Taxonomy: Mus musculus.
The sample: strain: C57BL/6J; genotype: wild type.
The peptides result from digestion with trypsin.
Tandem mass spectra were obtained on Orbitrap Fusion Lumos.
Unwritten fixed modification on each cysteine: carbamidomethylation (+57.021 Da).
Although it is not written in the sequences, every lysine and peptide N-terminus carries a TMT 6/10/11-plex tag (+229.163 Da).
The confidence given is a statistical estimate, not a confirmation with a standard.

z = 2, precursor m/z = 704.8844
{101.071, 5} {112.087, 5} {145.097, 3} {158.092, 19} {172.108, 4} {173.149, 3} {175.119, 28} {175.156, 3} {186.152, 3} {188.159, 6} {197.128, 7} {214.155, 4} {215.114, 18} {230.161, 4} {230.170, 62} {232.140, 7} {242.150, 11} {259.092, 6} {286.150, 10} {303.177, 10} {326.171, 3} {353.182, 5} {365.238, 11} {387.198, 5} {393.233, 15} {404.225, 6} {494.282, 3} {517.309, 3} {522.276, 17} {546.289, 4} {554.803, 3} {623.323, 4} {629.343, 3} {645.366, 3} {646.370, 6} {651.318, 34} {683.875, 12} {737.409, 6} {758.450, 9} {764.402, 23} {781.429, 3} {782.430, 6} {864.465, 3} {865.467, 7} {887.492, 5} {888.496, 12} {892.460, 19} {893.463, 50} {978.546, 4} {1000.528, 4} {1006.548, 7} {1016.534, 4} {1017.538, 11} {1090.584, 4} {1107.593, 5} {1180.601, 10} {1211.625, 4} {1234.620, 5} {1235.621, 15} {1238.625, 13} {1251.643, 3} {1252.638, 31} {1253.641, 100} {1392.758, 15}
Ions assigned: 101.071: imm. Q, 112.087: imm. R-NH3, 158.092: y(1)-NH3, 175.119: y(1), 215.114: y(2)-NH3, 230.170: whole tag, 232.140: y(2), 286.150: y(3)-NH3, 303.177: y(3), 365.238: a(1), 387.198: y(4)-NH3, 393.233: b(1), 404.225: y(4), 494.282: a(2), 517.309: y(5), 522.276: b(2), 623.323: a(3), 645.366: y(6), 651.318: b(3), 758.450: y(7), 764.402: b(4), 864.465: a(5), 887.492: y(8), 892.460: b(5), 1016.534: y(9)
Putative IDs:
1) YEELQITAGR (confidence 99%)
Modified residues: only the fixed ones | Calculated monoisotopic mass: 1407.7561 Da | Precursor neutral mass: 1407.754 Da